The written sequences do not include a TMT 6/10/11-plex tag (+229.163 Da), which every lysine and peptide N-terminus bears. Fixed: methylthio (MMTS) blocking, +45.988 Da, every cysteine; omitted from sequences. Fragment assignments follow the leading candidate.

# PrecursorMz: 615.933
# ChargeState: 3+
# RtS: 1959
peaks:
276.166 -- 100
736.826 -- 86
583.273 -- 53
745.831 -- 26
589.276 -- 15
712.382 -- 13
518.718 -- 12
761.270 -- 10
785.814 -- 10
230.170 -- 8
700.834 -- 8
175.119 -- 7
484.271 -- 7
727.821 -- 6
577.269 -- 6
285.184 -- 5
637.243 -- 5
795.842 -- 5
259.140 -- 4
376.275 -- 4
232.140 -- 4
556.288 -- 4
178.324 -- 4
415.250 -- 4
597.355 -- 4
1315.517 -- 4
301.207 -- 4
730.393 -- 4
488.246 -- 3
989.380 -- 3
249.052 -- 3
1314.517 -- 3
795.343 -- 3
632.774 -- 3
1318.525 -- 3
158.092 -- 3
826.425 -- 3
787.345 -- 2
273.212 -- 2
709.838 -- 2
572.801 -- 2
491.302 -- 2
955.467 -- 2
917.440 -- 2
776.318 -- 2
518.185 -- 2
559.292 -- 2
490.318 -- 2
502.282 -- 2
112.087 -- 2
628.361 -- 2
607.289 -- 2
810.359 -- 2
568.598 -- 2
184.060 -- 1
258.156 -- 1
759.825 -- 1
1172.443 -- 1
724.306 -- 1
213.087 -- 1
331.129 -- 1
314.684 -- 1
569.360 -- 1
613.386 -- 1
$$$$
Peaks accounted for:
imm. R-NH3 112.09
y1-NH3 158.09
y1 175.12
int(PD) 213.09
tag ion 230.17
y2-H2O 258.16
y2-NH3 259.14
a1 273.21
y2 276.17
b1 301.21
b2 415.25
b3-H3PO4 484.27
y4 488.25
int(RCPD) 518.19
y8++ 518.72
b8-H3PO4++ 556.29
precursor-H3PO4+++ 583.27
b4-H3PO4 597.36
y10++ 632.77
y5 637.24
b5-H3PO4 712.38
y12-H3PO4++ 724.31
b11-H3PO4++ 736.83
y6-NH3 776.32
b11++ 785.81
b12-H3PO4++ 787.35
b5 810.36
b6-H3PO4 826.43
b7-H3PO4 955.47
What it could be:
1) ANS(ph)LDNERCPDTR - 0.99
Calculated monoisotopic mass: 1844.7749 Da; Cleavages seen: 8 of 12; From protein: Phosphofurin acidic cluster sorting protein 2 (Pacs2, Q3V3Q7); Protein positions: 422-434; Organism: Mus musculus; Measured neutral mass: 1844.777 Da; Order taken from the database: L4-D5, N6-R8, P10-D11

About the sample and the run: organism=Mus musculus. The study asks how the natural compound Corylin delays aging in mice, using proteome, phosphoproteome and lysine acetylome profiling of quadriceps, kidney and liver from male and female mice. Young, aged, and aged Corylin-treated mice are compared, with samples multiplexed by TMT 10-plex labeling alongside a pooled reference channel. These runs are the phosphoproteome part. Experimental condition: strain: C57BL/6J; material: quadriceps muscle; extract: TiO2 phosphopeptide enrichment (acetyl-lysine flow-through); sex: female; mixed groups: young, aged, aged + Corylin, pooled reference. Peptides were produced with trypsin as the protease. The instrument in this experiment was Orbitrap Fusion Lumos.